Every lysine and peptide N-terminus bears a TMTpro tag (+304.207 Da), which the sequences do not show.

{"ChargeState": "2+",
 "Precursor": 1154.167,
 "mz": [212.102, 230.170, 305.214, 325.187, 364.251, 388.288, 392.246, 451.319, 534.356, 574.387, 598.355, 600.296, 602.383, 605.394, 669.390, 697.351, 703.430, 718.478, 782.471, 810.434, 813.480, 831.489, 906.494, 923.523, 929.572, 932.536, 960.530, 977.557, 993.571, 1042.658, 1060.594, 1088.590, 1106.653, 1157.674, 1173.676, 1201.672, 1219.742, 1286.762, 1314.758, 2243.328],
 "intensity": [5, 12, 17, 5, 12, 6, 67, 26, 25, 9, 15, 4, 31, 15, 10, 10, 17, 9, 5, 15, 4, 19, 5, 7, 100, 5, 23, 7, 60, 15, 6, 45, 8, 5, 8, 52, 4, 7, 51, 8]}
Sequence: SPLTQEQLIPNLAM(+15.99)K
Confidence: 99%
Modified residues: oxidation on M14
Chemical formula: C90[13C]14H177N21[15N]4O30S
Calculated monoisotopic mass: 2306.3165 Da
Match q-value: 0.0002
Taxon: Mus musculus
Fragment ions:
451.319  y1
598.355  y2
669.390  y3
782.471  y4
993.571  y6
1106.653  y7
1219.742  y8
392.246  b1
602.383  b3
703.430  b4
831.489  b5
960.530  b6
1088.590  b7
1201.672  b8
1314.758  b9
534.356  y2-CH4SO
605.394  y3-CH4SO
718.478  y4-CH4SO
929.572  y6-CH4SO
1042.658  y7-CH4SO
813.480  b5-H2O
364.251  a1
574.387  a3
932.536  a6
1060.594  a7
1173.676  a8
1286.762  a9
212.102  PN internal
325.187  IPN internal
697.351  PLTQEQ internal
305.214  whole tag

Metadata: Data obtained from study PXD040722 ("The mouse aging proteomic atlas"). Material from Mus musculus was analysed. Recorded for this sample: strain: C57BL/6J; genotype: wild type; mixed in run: ages 6, 15, 24 and 30 months. Digested with trypsin. Spectra from Orbitrap Fusion Lumos.